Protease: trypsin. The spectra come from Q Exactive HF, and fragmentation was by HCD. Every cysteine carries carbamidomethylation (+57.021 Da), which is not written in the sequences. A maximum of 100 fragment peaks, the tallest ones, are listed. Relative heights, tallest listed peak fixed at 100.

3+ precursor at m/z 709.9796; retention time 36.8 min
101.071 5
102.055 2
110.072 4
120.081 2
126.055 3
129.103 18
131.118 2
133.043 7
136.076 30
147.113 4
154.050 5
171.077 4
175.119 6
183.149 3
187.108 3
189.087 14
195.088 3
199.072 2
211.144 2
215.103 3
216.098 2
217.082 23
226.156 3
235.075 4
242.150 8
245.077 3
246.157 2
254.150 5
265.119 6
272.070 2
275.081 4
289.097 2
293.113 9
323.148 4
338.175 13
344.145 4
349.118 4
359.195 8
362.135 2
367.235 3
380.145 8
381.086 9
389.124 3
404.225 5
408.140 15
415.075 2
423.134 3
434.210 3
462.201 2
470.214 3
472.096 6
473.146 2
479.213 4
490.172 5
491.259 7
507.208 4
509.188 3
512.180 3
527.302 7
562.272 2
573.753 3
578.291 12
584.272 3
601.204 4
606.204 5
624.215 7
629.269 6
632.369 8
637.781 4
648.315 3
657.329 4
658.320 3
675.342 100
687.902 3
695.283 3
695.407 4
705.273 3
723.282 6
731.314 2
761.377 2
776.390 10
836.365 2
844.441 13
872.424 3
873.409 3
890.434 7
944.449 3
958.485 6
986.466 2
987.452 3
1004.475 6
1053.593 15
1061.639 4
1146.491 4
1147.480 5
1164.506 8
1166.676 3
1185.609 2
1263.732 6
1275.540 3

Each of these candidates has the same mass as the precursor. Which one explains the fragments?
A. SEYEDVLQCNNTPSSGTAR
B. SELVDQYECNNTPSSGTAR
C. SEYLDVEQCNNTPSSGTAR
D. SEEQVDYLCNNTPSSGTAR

A fits best. Totals of matched b and y ions: 17 for A, 12 for B, 14 for C and 12 for D.

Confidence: almost certain
Peak labels: 675.342 y7+ | 136.076 Y immonium | 217.082 b2+ | 408.140 int. YED | 189.087 a2+ | 338.175 y7++ | 578.291 y6+ | 776.390 y8+ | 293.113 int. EY | 1164.506 y11+ | 380.145 b3+ | 242.150 int. LQ | 890.434 y9+ | 133.043 C(cam) immonium | 491.259 y5+ | 624.215 b5+ | 175.119 y1+ | 723.282 b6+ | 1004.475 y10+ | 265.119 int. EY-CO | 1147.480 y11-NH3+ | 606.204 b5-H2O+ | 490.172 int. CNNT | 101.071 Q immonium | 404.225 y4+ | 637.781 y12-H2O++ | 344.145 int. EDV | 275.081 int. CN | 507.208 int. YEDV | 1146.491 y11-H2O+ | 657.329 y7-H2O+ | 215.103 int. DV | 509.188 b4+ | 245.077 int. ED | 872.424 y9-H2O+ | 873.409 y9-NH3+ | 705.273 b6-H2O+ | 389.124 int. CNN | 187.108 int. DV-CO | 1275.540 y12-NH3+ | 987.452 y10-NH3+ | 658.320 y7-NH3+ | 573.753 y11-H2O++ | 986.466 y10-H2O+ | 246.157 y2+ | 836.365 b7+ | 289.097 int. QC | 216.098 int. NT | 362.135 b3-H2O+ | 199.072 b2-H2O+ | 102.055 E immonium